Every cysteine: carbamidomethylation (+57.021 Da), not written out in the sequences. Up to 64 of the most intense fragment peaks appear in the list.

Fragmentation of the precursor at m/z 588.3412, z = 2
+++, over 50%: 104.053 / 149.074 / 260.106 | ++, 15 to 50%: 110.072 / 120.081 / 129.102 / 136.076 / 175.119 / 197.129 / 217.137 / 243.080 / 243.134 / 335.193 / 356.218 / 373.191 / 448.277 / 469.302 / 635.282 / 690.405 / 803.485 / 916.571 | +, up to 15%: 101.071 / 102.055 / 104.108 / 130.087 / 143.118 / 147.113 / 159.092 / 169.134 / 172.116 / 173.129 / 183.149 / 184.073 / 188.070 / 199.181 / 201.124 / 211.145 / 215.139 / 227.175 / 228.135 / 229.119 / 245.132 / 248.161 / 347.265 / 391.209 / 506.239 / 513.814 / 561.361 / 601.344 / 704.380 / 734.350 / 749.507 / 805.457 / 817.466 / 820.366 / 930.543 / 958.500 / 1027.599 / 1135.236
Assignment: MQLLEIISTK (near certain)
Chemical formula: C52H94N12O16S | Theoretical neutral mass: 1174.6631 Da | Mass error: +4.0 ppm | Matched intensity: 62% | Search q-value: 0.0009 | Measured neutral mass: 1174.668 Da
Marked peaks:
ion	m/z
y1	147.113
y2	248.161
y3	335.193
y4	448.277
y5	561.361
y6	690.405
y7	803.485
y8	916.571
b2	260.106
b3	373.191
y1-H2O	129.102
y1-NH3	130.087
y9-NH3	1027.599
y9-H2O^2+	513.814
b2-NH3	243.080
int(IS-CO)	173.129
int(LL-CO)	199.181
int(IS)	201.124
int(LE-CO)	215.139
int(LL)	227.175
int(LE)	243.134
int(LLE)	356.218
int(LLEI)	469.302
imm(Q)	101.071
imm(E)	102.055
imm(M)	104.053

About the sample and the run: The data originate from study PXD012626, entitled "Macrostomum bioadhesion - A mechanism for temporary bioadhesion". The sample was obtained from Macrostomum lignano. Recorded for this sample: strain: DV1; material: tail tissue; extract: deglycosylated. Enzyme: trypsin. Spectra were recorded on Q Exactive using HCD fragmentation.